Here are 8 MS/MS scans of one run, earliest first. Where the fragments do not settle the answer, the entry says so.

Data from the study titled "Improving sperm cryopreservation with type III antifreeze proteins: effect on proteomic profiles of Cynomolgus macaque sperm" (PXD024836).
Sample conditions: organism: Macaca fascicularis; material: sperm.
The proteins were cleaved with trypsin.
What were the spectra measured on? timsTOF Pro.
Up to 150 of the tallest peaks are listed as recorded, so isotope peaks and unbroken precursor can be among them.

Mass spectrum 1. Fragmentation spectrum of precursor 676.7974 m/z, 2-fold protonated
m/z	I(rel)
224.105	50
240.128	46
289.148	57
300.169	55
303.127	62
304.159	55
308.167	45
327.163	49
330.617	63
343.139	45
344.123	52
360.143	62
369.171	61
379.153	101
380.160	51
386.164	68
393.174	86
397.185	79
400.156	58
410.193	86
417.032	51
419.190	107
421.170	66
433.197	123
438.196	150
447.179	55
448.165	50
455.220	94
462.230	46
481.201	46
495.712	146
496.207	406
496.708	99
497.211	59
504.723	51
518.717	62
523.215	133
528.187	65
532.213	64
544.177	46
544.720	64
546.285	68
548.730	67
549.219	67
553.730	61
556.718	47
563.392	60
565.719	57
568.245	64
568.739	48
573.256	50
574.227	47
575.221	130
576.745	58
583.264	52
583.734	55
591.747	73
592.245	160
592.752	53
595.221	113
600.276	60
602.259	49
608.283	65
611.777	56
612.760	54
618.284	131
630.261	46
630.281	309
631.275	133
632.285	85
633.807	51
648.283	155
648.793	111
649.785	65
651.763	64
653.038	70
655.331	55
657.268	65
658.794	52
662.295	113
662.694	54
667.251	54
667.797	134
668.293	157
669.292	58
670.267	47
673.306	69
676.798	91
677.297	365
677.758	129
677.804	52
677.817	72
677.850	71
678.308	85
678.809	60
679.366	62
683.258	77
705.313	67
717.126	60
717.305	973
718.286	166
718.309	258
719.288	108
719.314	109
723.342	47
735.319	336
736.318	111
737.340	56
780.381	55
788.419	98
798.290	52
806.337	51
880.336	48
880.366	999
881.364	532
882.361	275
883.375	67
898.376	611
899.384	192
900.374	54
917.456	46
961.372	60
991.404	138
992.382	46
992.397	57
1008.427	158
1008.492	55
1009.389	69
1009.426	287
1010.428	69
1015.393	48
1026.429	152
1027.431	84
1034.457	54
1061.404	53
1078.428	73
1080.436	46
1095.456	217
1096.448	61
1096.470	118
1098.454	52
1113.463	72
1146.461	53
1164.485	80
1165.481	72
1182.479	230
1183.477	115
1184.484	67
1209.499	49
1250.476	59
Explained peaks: y2 at 304.159, y3 at 433.197, y5 at 648.283, y6 at 735.319, y7 at 898.376, y8 at 1026.429, y9 at 1095.456, y10 at 1182.479, y10^2 at 591.747, b4 at 327.163, b5 at 455.220, b6 at 618.284, b7 at 705.313, y5-H2O at 630.281, y6-H2O at 717.305, y6-NH3 at 718.286, y7-H2O at 880.366, y8-H2O at 1008.427, y8-NH3 at 1009.426, y8-H2O^2 at 504.723, y9-NH3 at 1078.428, y10-H2O at 1164.485, b3-H2O at 240.128, b5-NH3 at 438.196, b6-H2O at 600.276, parent-H2O^2 at 667.797, parent-NH3^2 at 668.293, parent^2 at 676.798, internal SNT at 303.127, y6-H2O iso1 at 718.309, y6-NH3 iso1 at 719.288, y6-H2O iso2 at 719.314, y6 iso1 at 736.318, y7-H2O iso1 at 881.364, y7-H2O iso2 at 882.361, y7 iso1 at 899.384, y8-NH3 iso1 at 1010.428, y8 iso1 at 1027.431, y10-H2O iso1 at 1165.481, y10 iso1 at 1183.477, y10 iso2 at 1184.484
Top candidate: GISS(-h2o)QYSNTEER, toss-up, 60% / GISSQYSNT(-h2o)EER, long shot, 10% / GIS(-h2o)SQYSNTEER, long shot, 10% / GISSQYS(-h2o)NTEER, long shot, 5% / something unlisted, long shot, 15%

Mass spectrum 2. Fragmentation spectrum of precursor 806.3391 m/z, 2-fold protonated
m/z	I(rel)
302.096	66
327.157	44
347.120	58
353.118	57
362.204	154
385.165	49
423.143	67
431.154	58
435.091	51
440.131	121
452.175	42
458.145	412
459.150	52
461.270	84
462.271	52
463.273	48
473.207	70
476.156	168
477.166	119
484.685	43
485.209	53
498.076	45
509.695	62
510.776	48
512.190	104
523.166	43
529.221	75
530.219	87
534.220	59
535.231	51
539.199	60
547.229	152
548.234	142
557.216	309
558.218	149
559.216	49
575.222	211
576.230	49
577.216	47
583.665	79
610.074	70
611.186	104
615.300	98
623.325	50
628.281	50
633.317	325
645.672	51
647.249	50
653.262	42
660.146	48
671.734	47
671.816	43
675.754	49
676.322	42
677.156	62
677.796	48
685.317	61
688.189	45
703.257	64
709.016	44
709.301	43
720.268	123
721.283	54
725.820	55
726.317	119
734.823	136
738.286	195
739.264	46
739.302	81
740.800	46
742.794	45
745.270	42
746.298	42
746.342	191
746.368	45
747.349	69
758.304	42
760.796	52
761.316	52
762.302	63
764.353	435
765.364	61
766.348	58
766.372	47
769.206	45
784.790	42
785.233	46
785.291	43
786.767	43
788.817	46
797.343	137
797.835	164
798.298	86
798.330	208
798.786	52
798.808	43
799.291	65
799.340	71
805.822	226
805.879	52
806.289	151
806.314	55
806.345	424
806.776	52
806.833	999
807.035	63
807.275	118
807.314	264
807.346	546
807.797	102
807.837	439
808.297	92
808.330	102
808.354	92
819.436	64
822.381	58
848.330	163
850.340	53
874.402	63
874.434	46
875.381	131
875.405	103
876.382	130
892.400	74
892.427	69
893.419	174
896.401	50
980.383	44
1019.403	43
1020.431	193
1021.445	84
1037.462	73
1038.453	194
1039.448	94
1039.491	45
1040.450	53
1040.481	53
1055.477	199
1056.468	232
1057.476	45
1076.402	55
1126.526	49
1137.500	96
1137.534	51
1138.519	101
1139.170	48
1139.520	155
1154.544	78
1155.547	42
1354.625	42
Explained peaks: y3 at 362.204, y4 at 461.270, y6 at 633.317, y7 at 764.353, y8 at 892.427, y9 at 1055.477, y10 at 1154.544, b4 at 347.120, b5 at 458.145, b6 at 557.216, b7 at 720.268, b8 at 848.330, y6-H2O at 615.300, y7-H2O at 746.342, y8-H2O at 874.402, y8-NH3 at 875.381, y9-H2O at 1037.462, y9-NH3 at 1038.453, y10-NH3 at 1137.534, y13-NH3^2 at 725.820, b5-H2O at 440.131, b6-H2O at 539.199, a6 at 529.221, parent-H2O^2 at 797.343, parent-NH3^2 at 797.835, parent^2 at 806.345, b5 iso1 at 459.150, y4 iso1 at 462.271, b6 iso1 at 558.218, b6 iso2 at 559.216, y7-H2O iso1 at 747.349, parent-NH3^2 iso1 at 798.330, y8-NH3 iso1 at 876.382, y9-NH3 iso1 at 1039.448, y9-NH3 iso2 at 1040.450, y10 iso1 at 1155.547
Top candidate: SGDSE(-h2o)VYQMGDVSQK, toss-up, 55% / S(-h2o)GDSEVYQMGDVSQK, long shot, 10% / SGD(-h2o)SEVYQMGDVSQK, long shot, 10% / SGDS(-h2o)EVYQMGDVSQK, long shot, 10%

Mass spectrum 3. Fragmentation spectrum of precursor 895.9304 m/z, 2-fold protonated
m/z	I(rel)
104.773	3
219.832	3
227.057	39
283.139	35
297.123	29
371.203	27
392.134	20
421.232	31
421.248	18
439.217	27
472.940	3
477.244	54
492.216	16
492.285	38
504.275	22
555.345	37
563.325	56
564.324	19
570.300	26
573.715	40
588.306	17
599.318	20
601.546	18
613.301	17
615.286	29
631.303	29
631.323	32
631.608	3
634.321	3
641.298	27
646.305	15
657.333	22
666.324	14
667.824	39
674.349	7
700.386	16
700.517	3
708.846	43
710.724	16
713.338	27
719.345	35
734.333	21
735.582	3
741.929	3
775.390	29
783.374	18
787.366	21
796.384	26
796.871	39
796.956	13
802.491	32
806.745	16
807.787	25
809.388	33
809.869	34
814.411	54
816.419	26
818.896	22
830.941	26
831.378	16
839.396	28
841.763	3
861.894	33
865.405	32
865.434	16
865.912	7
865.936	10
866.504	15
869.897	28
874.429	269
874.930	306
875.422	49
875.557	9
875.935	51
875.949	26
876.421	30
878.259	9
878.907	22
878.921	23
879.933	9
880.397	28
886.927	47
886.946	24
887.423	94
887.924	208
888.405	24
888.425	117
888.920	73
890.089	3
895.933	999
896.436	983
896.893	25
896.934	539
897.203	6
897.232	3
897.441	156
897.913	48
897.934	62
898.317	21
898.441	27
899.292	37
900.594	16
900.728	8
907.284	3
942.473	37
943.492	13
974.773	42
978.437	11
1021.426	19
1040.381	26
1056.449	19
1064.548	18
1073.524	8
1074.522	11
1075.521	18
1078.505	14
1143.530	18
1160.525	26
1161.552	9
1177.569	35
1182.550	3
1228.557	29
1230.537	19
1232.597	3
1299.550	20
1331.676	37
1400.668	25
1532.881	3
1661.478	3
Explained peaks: y3 at 421.248, y4 at 492.285, y5 at 563.325, y6 at 700.386, y7 at 814.411, y8 at 942.473, y9 at 1073.524, y11 at 1331.676, y11^2 at 666.324, y14^2 at 839.396, b5 at 631.323, b10 at 1228.557, y10-NH3 at 1143.530, y11-H2O^2 at 657.333, y13-NH3^2 at 787.366, b5-H2O at 613.301, b7-H2O at 831.378, b11-H2O^2 at 641.298, parent-H2O^2 at 886.946, parent-NH3^2 at 887.423, parent^2 at 895.933, y5 iso1 at 564.324, parent^2 iso1 at 896.436, parent^2 iso2 at 896.934, parent^2 iso3 at 897.441
Top candidate: LSMQK(carb)SMQNHAAVFR, very likely, 90%
Residues whose order the peaks leave open: S2-Q4, V13-R15

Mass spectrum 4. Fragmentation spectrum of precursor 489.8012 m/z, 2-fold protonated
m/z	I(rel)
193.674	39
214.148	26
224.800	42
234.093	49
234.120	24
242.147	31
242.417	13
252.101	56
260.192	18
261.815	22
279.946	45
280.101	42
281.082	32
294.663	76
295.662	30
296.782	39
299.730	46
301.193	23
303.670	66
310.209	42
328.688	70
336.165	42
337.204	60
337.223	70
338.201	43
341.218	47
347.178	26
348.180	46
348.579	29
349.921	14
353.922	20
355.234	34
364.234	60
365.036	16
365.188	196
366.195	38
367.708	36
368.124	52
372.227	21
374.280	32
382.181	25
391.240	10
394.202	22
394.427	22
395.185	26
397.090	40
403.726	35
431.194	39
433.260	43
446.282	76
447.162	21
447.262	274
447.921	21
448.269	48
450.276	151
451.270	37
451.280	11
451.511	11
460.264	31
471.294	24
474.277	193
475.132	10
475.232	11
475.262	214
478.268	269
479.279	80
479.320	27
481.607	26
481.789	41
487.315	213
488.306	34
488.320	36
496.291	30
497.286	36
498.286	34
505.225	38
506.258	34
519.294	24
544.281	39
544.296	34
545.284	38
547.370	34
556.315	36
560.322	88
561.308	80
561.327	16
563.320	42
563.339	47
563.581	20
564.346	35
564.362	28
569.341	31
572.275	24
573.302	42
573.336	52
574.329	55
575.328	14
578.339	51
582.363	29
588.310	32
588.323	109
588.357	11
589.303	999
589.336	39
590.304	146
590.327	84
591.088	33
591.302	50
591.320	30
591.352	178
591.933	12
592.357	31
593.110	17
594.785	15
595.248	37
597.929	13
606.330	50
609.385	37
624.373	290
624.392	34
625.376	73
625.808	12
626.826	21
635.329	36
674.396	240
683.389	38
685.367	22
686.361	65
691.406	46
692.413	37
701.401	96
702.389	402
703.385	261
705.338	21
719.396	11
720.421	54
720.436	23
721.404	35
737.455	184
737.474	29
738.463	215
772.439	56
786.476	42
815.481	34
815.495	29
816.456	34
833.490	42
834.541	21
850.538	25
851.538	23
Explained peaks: y2 at 260.192, y4 at 487.315, y5 at 624.373, y6 at 737.474, y7 at 850.538, b2 at 242.147, b3 at 355.234, b5 at 606.330, b5^2 at 303.670, y6-NH3 at 720.436, b3-H2O at 337.223, b3-NH3 at 338.201, b4-H2O at 474.277, b4-NH3 at 475.262, b5-H2O at 588.323, b5-NH3 at 589.303, b5-H2O^2 at 294.663, b6-H2O at 701.401, b6-NH3 at 702.389, b7-NH3 at 815.481, internal IHN at 365.188, internal LIHN at 478.268, internal IHN iso1 at 366.195, y4 iso1 at 488.320, b5-NH3 iso1 at 590.304, b5-NH3 iso2 at 591.302, y5 iso1 at 625.376, y7 iso1 at 851.538
Top candidate: QLIHNLLK, near certain, 98%
Specificity: one end was not made by the enzyme | Residues whose order the peaks leave open: L7-K8

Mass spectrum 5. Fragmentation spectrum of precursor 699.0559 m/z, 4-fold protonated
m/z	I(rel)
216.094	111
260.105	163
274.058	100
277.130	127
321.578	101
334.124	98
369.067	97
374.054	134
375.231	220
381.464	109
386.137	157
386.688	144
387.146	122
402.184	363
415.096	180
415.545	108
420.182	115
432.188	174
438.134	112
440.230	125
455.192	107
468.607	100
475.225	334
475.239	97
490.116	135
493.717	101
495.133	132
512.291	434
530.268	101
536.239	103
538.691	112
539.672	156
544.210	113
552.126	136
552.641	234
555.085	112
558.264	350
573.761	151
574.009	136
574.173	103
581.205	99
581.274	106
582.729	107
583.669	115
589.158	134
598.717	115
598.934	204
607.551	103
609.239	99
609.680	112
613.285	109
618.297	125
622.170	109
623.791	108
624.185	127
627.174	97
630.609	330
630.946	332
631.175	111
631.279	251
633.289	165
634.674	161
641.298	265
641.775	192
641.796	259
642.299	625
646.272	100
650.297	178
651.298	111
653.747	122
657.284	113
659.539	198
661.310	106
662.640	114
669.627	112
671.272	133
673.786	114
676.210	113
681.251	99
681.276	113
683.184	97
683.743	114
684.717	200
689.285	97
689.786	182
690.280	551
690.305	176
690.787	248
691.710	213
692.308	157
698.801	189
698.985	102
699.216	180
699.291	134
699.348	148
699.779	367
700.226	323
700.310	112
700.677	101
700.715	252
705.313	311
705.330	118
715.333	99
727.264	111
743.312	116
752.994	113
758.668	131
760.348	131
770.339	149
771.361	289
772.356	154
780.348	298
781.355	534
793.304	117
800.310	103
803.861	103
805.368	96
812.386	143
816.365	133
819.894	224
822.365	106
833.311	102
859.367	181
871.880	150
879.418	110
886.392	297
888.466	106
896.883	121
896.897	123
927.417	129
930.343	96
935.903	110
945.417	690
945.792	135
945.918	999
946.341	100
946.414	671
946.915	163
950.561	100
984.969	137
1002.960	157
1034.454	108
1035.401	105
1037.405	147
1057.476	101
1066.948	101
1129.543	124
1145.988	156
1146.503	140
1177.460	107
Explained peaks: y3 at 375.231, y4 at 512.291, y7 at 771.361, y8 at 886.392, y13^2 at 760.348, y14^2 at 803.861, y14^3 at 536.239, y16^2 at 896.897, y17^2 at 945.417, y17^3 at 630.609, y20^2 at 1145.988, y22^3 at 816.365, y24^4 at 659.539, b3 at 216.094, y15-H2O^2 at 859.367, y19-NH3^2 at 1057.476, b17-H2O^2 at 871.880, b18-NH3^2 at 945.918, internal PGESHY at 671.272, y17^3 iso1 at 630.946, y17^3 iso2 at 631.279, b18-NH3^2 iso1 at 946.414, b18-NH3^2 iso2 at 946.915
Top candidate: ASGMGVC(cam)QLPGESHYVSFDGSN(deam)HSIR, very likely, 85% / something unlisted, long shot, 15%
Residues whose order the peaks leave open: A1-S2, G5-V6, C7-L9, G11-E12, H14-F18, G20-N22, S24-R26

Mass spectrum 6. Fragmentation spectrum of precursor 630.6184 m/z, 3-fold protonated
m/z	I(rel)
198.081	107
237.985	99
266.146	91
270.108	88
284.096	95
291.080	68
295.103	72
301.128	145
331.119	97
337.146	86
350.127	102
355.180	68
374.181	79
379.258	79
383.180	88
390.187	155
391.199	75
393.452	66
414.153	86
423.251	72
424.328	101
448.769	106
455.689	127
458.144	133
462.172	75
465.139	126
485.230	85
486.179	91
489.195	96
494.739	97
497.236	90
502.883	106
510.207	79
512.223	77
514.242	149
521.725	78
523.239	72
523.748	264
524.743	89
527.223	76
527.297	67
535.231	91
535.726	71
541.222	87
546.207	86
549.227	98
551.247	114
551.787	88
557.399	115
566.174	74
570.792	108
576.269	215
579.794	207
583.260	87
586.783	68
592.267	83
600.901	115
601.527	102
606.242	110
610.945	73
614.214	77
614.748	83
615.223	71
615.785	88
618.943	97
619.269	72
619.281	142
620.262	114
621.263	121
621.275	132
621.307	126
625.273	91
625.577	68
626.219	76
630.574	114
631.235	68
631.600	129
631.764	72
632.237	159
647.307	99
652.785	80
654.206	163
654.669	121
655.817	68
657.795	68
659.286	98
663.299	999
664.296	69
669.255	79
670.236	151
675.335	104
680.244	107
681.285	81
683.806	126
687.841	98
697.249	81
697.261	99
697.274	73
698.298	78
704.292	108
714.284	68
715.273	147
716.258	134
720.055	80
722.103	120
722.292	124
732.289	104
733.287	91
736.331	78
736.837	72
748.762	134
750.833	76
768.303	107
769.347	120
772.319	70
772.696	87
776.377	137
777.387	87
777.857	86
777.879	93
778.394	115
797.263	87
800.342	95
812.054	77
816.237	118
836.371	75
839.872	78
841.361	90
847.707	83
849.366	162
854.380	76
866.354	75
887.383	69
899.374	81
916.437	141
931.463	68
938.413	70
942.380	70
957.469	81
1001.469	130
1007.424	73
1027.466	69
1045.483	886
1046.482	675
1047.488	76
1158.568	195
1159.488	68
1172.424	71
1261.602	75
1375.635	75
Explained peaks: y4 at 576.269, y5 at 663.299, y6 at 776.377, y8^2 at 494.739, y9 at 1045.483, y9^2 at 523.239, y10 at 1158.568, y10^2 at 579.794, b2 at 301.128, b6 at 732.289, y9-H2O at 1027.466, y9-H2O^2 at 514.242, y10-H2O^2 at 570.792, y11-H2O^2 at 621.307, y13-NH3^2 at 736.331, b2-NH3 at 284.096, b5-NH3 at 614.214, b6-H2O at 714.284, b6-NH3 at 715.273, a3 at 374.181, a6 at 704.292, internal GT(-h2o)E at 270.108, b6 iso1 at 733.287, y13-NH3^2 iso1 at 736.837, y6 iso1 at 777.387, y9 iso1 at 1046.482, y9 iso2 at 1047.488
Top candidate: WNTDNTLGT(-h2o)EISWENK, long shot, 25% / WNTDNTLGTE(-h2o)ISWENK, long shot, 15% / something unlisted, toss-up, 60%

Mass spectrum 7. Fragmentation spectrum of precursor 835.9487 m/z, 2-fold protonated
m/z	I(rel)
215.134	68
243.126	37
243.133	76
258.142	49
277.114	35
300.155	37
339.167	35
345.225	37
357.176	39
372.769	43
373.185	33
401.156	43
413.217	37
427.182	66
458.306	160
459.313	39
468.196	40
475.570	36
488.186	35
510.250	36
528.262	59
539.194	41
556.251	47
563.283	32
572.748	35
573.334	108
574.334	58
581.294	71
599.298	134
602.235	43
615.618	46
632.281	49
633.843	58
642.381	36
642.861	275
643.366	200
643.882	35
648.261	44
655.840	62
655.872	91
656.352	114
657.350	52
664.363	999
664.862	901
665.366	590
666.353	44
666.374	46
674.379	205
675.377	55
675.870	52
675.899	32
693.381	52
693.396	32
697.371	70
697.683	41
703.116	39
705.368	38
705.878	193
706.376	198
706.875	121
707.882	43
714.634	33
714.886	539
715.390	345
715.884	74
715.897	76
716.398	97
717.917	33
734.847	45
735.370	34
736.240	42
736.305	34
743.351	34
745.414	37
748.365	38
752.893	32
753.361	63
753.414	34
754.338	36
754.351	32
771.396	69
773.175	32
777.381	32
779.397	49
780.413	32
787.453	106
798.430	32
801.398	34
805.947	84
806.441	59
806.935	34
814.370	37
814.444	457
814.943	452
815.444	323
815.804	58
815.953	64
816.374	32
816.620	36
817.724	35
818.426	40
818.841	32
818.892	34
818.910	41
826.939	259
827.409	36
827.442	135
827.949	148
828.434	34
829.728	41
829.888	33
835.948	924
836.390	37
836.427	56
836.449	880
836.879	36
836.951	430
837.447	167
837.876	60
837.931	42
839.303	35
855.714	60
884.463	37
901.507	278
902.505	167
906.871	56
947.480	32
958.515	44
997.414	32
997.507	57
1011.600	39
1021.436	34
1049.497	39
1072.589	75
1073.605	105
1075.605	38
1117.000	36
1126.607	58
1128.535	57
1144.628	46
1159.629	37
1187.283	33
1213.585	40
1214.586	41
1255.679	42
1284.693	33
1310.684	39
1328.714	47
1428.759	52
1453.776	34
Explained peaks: y3 at 345.225, y4 at 458.306, y5 at 573.334, y6 at 674.379, y7 at 787.453, y8 at 901.507, y9 at 1072.589, y12^2 at 664.363, y13 at 1428.759, y13^2 at 714.886, y14^2 at 779.397, b2 at 243.133, b5 at 528.262, b6 at 599.298, b8 at 884.463, b9 at 997.507, b11 at 1213.585, y10-NH3 at 1126.607, y12-NH3 at 1310.684, y12-NH3^2 at 655.840, y13-H2O^2 at 705.878, y13-NH3^2 at 706.376, b5-H2O at 510.250, b6-H2O at 581.294, b7-NH3 at 753.361, a2 at 215.134, parent-H2O^2 at 826.939, parent^2 at 835.948, internal TPSA at 357.176, y4 iso1 at 459.313, y5 iso1 at 574.334, y12^2 iso1 at 664.862, y12^2 iso2 at 665.366, y6 iso1 at 675.377, y13-NH3^2 iso1 at 706.875, y13^2 iso1 at 715.390, y13^2 iso2 at 715.897, y13^2 iso3 at 716.398, parent-H2O^2 iso1 at 827.442, parent-H2O^2 iso2 at 827.949, parent^2 iso1 at 836.449, parent^2 iso2 at 836.951, parent^2 iso3 at 837.447, y8 iso1 at 902.505, b11 iso1 at 1214.586
Top candidate: LETPSAK(carb)NLTDIGIR, very likely, 90%
Residues whose order the peaks leave open: P4-S5, G13-R15

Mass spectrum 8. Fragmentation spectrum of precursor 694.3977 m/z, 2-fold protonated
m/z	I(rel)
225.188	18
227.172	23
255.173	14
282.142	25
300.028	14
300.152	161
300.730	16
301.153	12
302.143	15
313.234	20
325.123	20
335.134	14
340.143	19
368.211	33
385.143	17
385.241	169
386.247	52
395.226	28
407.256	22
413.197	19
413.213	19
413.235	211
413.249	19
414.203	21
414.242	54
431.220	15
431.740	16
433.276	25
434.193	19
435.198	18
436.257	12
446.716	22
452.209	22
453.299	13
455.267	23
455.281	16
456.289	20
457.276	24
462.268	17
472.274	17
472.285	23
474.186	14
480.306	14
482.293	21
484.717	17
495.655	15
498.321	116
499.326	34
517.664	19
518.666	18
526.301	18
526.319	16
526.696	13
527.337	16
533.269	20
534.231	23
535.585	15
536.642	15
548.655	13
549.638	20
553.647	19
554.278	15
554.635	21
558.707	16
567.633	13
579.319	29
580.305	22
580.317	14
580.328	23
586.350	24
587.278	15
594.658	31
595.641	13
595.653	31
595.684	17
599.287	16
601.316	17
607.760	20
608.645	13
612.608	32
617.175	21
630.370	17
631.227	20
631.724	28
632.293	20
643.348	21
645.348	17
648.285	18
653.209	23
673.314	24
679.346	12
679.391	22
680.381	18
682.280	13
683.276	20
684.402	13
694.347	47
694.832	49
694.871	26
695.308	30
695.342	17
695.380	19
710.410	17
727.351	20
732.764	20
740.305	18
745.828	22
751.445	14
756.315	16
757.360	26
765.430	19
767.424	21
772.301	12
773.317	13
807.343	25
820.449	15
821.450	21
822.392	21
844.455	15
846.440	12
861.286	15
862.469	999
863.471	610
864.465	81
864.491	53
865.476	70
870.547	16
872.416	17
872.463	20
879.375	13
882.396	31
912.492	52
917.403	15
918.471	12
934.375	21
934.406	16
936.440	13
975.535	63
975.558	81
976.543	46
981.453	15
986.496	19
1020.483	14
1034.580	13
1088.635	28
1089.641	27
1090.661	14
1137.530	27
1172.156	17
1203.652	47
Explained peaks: y5 at 579.319, y7 at 765.430, y8 at 862.469, y8^2 at 431.740, y9 at 975.558, y10 at 1088.635, y11 at 1203.652, b3 at 300.152, b4 at 413.235, b5 at 526.319, b7 at 710.410, y4-H2O at 414.242, y8-H2O at 844.455, b3-H2O at 282.142, b4-H2O at 395.226, a4 at 385.241, a5 at 498.321, internal LL at 227.172, b3 iso1 at 301.153, a4 iso1 at 386.247, a5 iso1 at 499.326, y8 iso1 at 863.471, y10 iso1 at 1089.641
Top candidate: LADLLPSVFGSLR, near certain, 99%
Specificity: one end was not made by the enzyme | Residues whose order the peaks leave open: L1-A2, F9-R13